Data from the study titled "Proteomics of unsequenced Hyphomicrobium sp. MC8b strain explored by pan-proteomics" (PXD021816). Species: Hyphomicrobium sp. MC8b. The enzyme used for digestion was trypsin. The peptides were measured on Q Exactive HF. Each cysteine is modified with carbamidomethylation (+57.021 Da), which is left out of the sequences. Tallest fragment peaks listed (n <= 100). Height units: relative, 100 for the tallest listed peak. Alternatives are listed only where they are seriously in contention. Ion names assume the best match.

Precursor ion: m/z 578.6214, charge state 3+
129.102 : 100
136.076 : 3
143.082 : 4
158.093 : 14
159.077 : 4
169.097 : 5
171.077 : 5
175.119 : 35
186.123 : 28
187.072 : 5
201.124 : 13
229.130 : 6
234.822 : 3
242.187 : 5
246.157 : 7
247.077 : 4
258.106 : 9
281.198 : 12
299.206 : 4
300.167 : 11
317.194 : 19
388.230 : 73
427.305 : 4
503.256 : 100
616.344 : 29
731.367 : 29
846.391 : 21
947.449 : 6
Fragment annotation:
y5 503.256
y4 388.230
y1 175.119
y7 731.367
y6 616.344
b2 186.123
y8 846.391
y3 317.194
y1-NH3 158.093
b3-H2O 281.198
y3-NH3 300.167
int(DAA) 258.106
y2 246.157
y9 947.449
y2-NH3 229.130
int(DA) 187.072
b2-NH3 169.097
int(KL) 242.187
int(DM) 247.077
int(DA-CO) 159.077
b3 299.206
b4 427.305
int(AA) 143.082
Matches: {"GKLKDMNTDDLDAAAR": 0.50, "GKLKDMNTDDIDAAAR": 0.50}